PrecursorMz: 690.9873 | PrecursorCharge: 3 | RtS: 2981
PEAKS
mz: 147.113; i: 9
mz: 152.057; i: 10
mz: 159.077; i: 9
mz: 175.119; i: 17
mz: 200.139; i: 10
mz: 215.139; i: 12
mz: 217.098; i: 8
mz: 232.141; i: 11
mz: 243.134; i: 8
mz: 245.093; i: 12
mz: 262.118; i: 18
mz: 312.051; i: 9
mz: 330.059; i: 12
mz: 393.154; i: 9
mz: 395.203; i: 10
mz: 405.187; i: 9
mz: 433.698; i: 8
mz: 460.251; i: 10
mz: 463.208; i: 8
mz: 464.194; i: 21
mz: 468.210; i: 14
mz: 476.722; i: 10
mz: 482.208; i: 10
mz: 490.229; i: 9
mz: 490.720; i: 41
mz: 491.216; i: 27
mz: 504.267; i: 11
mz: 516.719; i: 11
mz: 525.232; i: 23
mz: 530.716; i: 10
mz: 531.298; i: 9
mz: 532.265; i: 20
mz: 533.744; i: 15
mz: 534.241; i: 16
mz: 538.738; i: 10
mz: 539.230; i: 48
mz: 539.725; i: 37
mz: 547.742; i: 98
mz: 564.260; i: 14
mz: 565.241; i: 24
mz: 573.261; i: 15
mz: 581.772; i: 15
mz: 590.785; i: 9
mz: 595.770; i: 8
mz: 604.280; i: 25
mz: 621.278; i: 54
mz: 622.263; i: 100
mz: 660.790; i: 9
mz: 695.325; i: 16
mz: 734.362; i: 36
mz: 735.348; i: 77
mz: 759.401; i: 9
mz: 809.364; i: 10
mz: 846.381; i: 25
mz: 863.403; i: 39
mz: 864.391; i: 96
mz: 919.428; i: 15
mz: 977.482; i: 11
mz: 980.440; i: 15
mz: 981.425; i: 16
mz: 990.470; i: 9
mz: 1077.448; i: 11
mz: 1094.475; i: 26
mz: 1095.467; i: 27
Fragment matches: -
Peptide matches: not identified
Precursor neutral mass: 2069.940 Da

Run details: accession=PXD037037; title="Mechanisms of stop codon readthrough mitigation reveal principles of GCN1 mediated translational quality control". Species listed for the study: Caenorhabditis elegans and Homo sapiens. Proteins were subjected to digestion with trypsin. Acquisition details: instrument Q Exactive HF, fragmentation HCD.